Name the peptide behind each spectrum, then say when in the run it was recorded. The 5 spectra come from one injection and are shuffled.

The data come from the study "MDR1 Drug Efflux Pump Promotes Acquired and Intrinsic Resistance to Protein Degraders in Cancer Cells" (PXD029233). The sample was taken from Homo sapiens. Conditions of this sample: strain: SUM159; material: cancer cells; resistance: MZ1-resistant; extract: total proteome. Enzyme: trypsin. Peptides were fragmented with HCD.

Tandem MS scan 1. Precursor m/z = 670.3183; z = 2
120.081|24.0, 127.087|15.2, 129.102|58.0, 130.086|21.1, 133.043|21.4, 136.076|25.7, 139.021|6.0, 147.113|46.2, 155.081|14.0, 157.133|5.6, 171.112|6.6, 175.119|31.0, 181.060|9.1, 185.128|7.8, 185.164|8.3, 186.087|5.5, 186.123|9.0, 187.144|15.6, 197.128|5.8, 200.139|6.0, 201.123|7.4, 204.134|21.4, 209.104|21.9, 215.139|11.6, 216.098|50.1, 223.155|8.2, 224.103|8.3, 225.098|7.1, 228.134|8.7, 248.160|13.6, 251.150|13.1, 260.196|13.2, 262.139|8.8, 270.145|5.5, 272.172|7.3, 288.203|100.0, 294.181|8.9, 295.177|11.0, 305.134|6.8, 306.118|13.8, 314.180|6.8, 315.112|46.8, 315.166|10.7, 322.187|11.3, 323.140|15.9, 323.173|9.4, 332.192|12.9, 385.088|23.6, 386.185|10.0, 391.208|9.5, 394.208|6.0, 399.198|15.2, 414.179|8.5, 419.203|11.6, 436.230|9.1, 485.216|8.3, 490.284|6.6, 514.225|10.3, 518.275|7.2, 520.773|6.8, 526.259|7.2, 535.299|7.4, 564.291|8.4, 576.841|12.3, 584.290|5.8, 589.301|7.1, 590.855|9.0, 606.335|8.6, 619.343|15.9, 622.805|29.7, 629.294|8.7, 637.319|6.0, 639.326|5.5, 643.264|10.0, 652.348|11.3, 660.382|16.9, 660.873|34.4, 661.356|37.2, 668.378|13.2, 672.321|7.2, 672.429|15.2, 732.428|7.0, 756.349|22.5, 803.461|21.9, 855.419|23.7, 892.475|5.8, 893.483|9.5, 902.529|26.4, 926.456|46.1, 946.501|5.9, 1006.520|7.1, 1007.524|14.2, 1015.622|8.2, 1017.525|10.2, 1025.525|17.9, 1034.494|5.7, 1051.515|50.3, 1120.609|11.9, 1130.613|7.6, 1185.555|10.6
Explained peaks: 147.113 = y1; 262.139 = y2; 399.198 = y3; 514.225 = y4; 643.264 = y5; 756.349 = y6; 855.419 = y7; 926.456 = y8; 1025.525 = y9; 1185.555 = y10; 155.081 = b2; 315.112 = b3; 414.179 = b4; 485.216 = b5; 584.290 = b6; 129.102 = y1-H2O; 130.086 = y1-NH3; 127.087 = a2; 386.185 = a4; 133.043 = Imm-C(cam)
Leading candidate: GPC[+57.0215]VAVLEDHDK [confident, 99%]
Recorded at 39.4 min

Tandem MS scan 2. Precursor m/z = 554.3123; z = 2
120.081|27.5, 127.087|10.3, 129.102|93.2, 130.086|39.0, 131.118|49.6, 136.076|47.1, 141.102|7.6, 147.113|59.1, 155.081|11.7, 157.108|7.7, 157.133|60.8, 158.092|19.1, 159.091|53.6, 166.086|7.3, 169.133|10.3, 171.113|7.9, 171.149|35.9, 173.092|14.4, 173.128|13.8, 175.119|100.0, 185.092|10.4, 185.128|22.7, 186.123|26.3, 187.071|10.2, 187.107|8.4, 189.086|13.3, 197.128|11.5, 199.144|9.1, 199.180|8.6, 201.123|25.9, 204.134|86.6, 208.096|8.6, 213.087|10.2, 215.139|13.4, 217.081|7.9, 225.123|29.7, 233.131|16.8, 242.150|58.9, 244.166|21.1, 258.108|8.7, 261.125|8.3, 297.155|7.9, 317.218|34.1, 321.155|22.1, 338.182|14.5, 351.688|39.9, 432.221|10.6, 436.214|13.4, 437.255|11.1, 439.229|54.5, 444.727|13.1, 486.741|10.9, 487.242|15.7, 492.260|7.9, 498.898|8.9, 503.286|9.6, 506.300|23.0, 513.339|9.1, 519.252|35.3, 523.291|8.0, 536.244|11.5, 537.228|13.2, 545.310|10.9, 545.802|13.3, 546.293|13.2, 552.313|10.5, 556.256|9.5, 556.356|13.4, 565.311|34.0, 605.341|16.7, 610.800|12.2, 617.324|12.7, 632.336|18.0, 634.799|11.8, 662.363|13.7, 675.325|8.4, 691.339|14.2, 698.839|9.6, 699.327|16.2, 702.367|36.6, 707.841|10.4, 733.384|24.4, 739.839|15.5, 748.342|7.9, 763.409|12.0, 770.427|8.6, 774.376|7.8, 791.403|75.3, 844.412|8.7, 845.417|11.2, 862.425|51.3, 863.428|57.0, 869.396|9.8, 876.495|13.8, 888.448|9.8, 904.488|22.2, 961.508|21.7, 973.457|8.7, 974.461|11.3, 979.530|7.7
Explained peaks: 147.113 = y1; 204.134 = y2; 317.218 = y3; 503.286 = y5; 492.260 = b4; 605.341 = b5; 662.363 = b6; 791.403 = b7; 904.488 = b8; 961.508 = b9; 129.102 = y1-H2O; 130.086 = y1-NH3; 186.123 = y2-H2O; 187.107 = y2-NH3; 774.376 = b7-NH3; 763.409 = a7; 876.495 = a8; 545.310 = precursor-H2O^2; 545.802 = precursor-NH3^2; 242.150 = int. AIG; 136.076 = Imm-Y
Leading candidate: RYTAIGELGK [confident, 99%]
Recorded at 30.7 min

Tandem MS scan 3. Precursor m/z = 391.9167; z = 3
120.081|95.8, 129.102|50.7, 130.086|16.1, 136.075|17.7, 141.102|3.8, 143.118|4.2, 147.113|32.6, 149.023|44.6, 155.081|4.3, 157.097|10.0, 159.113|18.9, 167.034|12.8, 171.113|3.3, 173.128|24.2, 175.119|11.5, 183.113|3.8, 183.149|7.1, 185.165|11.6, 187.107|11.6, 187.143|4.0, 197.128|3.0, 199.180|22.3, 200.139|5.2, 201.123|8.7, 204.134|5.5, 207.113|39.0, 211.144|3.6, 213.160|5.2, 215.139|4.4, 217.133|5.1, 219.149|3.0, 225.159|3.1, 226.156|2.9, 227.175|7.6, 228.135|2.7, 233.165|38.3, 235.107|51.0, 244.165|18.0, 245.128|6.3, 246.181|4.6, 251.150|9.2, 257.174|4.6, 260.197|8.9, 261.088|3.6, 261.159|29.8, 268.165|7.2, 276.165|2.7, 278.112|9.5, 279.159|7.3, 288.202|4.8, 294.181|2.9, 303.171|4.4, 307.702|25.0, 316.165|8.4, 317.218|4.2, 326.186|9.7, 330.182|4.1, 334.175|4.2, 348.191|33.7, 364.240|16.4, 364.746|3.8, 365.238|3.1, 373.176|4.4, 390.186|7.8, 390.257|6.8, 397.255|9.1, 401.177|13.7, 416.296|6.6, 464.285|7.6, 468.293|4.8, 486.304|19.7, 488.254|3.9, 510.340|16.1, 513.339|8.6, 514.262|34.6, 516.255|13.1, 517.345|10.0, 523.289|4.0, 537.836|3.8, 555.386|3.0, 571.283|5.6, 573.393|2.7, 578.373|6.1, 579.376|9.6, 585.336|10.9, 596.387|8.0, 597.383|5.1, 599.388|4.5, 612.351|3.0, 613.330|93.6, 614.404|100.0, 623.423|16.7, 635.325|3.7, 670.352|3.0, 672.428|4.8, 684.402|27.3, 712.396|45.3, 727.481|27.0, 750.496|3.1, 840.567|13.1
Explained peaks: 147.113 = y1; 416.296 = y3; 517.345 = y4; 307.702 = y5^2; 727.481 = y6; 840.567 = y7; 537.836 = y9^2; 187.107 = b2; 334.175 = b3; 129.102 = y1-H2O; 130.086 = y1-NH3; 200.139 = y3-NH3^2; 596.387 = y5-H2O; 316.165 = b3-H2O; 159.113 = a2; 330.182 = int. SFL-H2O; 348.191 = int. SFL; 468.293 = int. PTLR; 120.081 = Imm-F
Leading candidate: VSFLLPTLRK [confident, 98%]
Recorded at 101.0 min

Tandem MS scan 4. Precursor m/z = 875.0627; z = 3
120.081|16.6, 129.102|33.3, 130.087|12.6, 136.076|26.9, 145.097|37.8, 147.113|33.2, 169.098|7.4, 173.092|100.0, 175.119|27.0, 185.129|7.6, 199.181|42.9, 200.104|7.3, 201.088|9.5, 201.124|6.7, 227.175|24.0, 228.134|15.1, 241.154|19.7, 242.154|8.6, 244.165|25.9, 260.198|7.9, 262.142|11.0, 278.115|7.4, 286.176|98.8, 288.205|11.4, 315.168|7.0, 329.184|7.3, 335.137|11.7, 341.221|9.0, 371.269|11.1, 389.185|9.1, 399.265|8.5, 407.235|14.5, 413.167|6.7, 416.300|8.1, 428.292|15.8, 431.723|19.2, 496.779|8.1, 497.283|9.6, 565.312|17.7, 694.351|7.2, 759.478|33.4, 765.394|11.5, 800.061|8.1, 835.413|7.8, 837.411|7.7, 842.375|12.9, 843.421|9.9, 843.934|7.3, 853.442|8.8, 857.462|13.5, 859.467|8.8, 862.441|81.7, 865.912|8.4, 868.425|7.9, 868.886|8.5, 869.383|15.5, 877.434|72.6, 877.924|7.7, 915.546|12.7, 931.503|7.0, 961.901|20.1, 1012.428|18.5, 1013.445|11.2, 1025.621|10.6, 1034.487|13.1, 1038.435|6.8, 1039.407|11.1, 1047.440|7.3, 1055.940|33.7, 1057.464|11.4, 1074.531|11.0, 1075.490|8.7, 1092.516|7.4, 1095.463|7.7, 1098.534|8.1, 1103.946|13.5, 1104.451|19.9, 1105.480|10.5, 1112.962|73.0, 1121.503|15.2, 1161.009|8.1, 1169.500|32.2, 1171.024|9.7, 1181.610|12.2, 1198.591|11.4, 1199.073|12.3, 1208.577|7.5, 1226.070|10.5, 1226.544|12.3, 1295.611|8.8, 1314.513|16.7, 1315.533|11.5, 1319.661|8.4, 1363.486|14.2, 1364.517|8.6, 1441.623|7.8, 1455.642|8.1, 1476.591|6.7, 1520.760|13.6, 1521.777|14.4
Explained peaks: 175.119 = y1; 288.205 = y2; 565.312 = y4; 694.351 = y5; 765.394 = y6; 862.441 = y7; 431.723 = y7^2; 1034.487 = y9; 1121.503 = y10; 1208.577 = y11; 1295.611 = y12; 1455.642 = y13; 961.901 = y18^2; 1012.428 = y19^2; 1055.940 = y20^2; 1112.962 = y21^2; 1169.500 = y22^2; 173.092 = b2; 286.176 = b3; 399.265 = b4; 1047.440 = y20-NH3^2; 1103.946 = y21-H2O^2; 1104.451 = y21-NH3^2; 1161.009 = y22-NH3^2; 145.097 = a2; 869.383 = precursor-NH3^3; 169.098 = int. PA; 185.129 = int. AL; 199.181 = int. LI-CO; 201.088 = int. AE; 227.175 = int. LI; 228.134 = int. IN; 278.115 = int. YN; 315.168 = int. INS; 341.221 = int. LIN; 413.167 = int. DPAE; 136.076 = Imm-Y
Leading candidate: TALINSTGEGSHC[+57.0215]SSSGDPAEYNLR [confident, 99%]
Recorded at 68.2 min

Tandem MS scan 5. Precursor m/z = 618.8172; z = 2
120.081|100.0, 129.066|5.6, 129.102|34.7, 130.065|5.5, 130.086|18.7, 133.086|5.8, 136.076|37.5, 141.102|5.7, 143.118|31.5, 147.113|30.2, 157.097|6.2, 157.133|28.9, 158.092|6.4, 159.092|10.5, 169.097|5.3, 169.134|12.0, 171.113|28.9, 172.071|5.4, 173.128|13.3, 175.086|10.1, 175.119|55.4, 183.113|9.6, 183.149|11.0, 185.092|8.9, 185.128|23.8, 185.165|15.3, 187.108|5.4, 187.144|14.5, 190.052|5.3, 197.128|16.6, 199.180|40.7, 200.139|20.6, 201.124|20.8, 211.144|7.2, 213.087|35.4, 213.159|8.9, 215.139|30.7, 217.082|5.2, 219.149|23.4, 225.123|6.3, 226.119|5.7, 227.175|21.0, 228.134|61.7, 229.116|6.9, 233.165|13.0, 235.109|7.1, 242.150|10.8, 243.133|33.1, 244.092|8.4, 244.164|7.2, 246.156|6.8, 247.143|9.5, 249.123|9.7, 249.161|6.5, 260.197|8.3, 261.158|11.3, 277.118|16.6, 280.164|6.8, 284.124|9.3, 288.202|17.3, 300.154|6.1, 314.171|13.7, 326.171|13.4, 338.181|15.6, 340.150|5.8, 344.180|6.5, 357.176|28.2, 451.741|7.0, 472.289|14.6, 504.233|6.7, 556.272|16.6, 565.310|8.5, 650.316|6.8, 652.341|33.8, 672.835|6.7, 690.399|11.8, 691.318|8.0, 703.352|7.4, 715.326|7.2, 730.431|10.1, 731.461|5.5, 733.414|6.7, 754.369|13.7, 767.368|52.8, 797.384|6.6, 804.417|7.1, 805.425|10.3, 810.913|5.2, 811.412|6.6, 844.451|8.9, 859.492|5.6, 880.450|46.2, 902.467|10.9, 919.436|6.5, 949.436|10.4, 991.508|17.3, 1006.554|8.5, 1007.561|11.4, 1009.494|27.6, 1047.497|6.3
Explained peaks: 175.119 = y1; 288.202 = y2; 880.450 = y6; 1009.494 = y7; 228.134 = b2; 357.176 = b3; 949.436 = b7; 158.092 = y1-NH3; 340.150 = b3-NH3; 200.139 = a2; 300.154 = int. LEG; 136.076 = Imm-Y; 159.092 = Imm-W
Leading candidate: NLEGWWYIR [probable, 90%]
Recorded at 154.7 min